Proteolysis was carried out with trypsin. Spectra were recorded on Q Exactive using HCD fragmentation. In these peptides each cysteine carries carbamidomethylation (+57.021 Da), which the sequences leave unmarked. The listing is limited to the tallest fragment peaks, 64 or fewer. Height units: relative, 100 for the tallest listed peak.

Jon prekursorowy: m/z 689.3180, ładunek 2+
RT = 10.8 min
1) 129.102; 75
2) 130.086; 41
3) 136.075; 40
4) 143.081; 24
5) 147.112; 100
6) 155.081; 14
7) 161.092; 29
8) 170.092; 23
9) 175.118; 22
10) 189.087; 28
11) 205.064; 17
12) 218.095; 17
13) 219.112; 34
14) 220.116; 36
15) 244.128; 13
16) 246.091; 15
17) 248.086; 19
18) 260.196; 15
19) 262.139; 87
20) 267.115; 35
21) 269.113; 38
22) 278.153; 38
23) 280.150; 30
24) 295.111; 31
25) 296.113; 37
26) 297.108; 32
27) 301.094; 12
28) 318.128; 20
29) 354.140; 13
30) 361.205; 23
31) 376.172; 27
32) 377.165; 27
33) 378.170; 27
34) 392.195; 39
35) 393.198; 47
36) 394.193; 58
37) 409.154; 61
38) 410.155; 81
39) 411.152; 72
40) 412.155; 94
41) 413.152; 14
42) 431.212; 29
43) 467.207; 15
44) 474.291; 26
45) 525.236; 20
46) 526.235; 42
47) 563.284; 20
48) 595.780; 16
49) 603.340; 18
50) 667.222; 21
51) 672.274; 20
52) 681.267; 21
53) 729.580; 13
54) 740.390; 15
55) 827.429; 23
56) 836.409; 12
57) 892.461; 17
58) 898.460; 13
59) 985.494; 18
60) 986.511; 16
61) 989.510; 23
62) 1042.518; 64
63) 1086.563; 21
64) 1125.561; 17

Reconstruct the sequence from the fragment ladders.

Neutral precursor mass: 1376.621 Da, from m/z 689.3180 at charge 2+.

y ladder, read from the C-terminal end, beginning with water plus a proton (19.018):
y1 147.112: +128.094 = K
y2 262.139: +115.027 = D
y3 361.205: +99.066 = V
y4 474.291: +113.086 = L/I
y5 603.340: +129.049 = E
y6 740.390: +137.050 = H
y7 827.429: +87.039 = S
y8 898.460: +71.031 = A
y9 985.494: +87.034 = S
y10 1042.518: +57.024 = G
Interval from the last y ion to the full peptide (MH+): 335.11 = a stretch of undetermined residues

Putting the steps together: (335.11 Da)GSASHELVDK. This is not a full sequence. L = Leu or Ile.

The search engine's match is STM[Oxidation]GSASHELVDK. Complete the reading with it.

335.11 = STM[Oxidation] (calculated 335.115)
Whole peptide: calculated 1376.624 Da, measured 1376.621.

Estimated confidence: confident
Peaks accounted for:
147.112 y(1)
262.139 y(2)
129.102 y(1)-18
1042.518 y(10)
130.086 y(1)-17
161.092 a(2)
189.087 b(2)
474.291 y(4)
827.429 y(7)
361.205 y(3)
603.340 y(5)
985.494 y(9)
740.390 y(6)
354.140 SHE internal
898.460 y(8)
244.128 y(2)-18